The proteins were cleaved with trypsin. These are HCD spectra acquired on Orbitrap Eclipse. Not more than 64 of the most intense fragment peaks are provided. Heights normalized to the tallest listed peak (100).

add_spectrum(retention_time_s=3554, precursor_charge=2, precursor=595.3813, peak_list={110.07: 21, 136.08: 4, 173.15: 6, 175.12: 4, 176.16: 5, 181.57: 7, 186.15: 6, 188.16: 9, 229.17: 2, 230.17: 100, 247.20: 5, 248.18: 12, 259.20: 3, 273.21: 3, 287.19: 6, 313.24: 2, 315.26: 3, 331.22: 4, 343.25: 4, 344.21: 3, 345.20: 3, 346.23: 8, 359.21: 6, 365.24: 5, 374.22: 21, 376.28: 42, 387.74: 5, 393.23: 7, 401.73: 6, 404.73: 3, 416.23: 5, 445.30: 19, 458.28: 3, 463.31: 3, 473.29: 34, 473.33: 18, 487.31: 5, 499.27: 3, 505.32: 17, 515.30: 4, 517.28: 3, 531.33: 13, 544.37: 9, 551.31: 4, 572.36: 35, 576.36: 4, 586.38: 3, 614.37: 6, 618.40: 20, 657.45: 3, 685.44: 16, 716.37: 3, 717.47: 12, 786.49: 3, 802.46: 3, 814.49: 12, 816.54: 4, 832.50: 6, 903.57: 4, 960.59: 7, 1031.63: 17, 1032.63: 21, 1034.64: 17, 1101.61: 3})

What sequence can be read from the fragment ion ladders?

Charge 2+ and m/z 595.3813 put the neutral mass of the precursor at 1188.748 Da.

The y-ion series, read from the C-terminus, with a start of 19.018 (water plus a proton):
y1 376.28: +357.26 = K(+229.16)
y2 505.32: +129.04 = E
y3 618.40: +113.08 = L/I
y4 717.47: +99.07 = V
y5 816.54: +99.07 = V
y6 903.57: +87.03 = S
Subtracting the last y ion from MH+: 286.19 = G with the terminal +229.16

b-ion ladder, read starting at the N-terminus, from a single proton (1.007):
b1 287.19: +286.18 = G with the terminal +229.16
b2 374.22: +87.03 = S
b3 473.29: +99.07 = V
b4 572.36: +99.07 = V
b5 685.44: +113.08 = L/I
b6 814.49: +129.05 = E
The whole peptide (MH+ - H2O) lies 357.25 above the last b ion, matching K(+229.16)

matched_peptide = [+229.1629]-GSVVLEK[+229.1629]; calculated_mass = 1188.748 Da. The masses do not tell L from I, so that choice is not read from the ladders.

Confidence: very high
Assigned peaks:
376.28 → y1
505.32 → y2
618.40 → y3
717.47 → y4
816.54 → y5
903.57 → y6
287.19 → b1
374.22 → b2
473.29 → b3
572.36 → b4
685.44 → b5
814.49 → b6
487.31 → y2-H2O
259.20 → a1
346.23 → a2
445.30 → a3
544.37 → a4
657.45 → a5
786.49 → a6
586.38 → precursor-H2O^2+
230.17 → tag ion